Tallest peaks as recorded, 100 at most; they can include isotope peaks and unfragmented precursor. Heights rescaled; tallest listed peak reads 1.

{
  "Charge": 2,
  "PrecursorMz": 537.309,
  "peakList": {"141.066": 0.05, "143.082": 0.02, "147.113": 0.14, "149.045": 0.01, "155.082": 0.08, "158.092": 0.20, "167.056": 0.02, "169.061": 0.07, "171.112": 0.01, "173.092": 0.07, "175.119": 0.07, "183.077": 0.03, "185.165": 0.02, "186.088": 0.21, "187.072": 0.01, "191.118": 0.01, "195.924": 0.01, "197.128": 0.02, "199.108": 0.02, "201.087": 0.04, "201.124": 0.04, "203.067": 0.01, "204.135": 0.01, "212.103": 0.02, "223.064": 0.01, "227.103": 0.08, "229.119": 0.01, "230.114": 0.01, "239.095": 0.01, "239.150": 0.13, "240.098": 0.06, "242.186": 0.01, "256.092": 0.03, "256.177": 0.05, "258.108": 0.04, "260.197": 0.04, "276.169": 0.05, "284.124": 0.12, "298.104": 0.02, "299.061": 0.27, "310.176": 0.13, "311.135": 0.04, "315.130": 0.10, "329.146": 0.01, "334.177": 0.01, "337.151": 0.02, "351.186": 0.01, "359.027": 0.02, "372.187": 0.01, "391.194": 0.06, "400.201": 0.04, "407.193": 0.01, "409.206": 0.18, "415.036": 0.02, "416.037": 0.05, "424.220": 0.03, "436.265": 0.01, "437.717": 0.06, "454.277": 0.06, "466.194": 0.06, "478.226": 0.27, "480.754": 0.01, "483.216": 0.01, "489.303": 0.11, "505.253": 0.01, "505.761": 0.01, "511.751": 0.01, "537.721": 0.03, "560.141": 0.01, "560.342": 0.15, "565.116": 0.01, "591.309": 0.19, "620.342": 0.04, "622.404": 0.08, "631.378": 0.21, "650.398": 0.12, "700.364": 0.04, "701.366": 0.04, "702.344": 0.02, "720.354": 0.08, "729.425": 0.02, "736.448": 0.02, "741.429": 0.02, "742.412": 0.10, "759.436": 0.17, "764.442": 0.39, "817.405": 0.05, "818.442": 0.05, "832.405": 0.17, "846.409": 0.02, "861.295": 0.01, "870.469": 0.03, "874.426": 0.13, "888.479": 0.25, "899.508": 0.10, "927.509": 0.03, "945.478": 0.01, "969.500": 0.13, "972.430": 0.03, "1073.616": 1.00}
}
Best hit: VRPTPVNYK
Estimated confidence: almost certain, 99%
Next best: none in contention
Modifications: none | Elemental formula: C49H80N14O13 | Theoretical neutral mass: 1072.6029 Da | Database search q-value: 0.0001 | Order not shown by the fragments: V1-R2, P3-T4
Annotation: 147.113 = y1 | 239.150 = b2-NH3 | 256.177 = b2 | 276.169 = b5 2+ | 310.176 = y2 | 407.193 = y3-NH3 | 424.220 = y3 | 436.265 = b4-H2O | 454.277 = b4 | 620.342 = y5 | 622.404 = a6 | 650.398 = b6 | 736.448 = a7 | 764.442 = b7 | 818.442 = y7 | 899.508 = a8 | 927.509 = b8 | 1073.616 = precursor

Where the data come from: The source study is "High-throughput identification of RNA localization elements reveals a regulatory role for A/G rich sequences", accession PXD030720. Sample species: Mus musculus. The digesting enzyme was trypsin. The instrument used was Q Exactive HF. Multiply charged fragments may be listed at their singly charged m/z, since the data were charge-deconvoluted.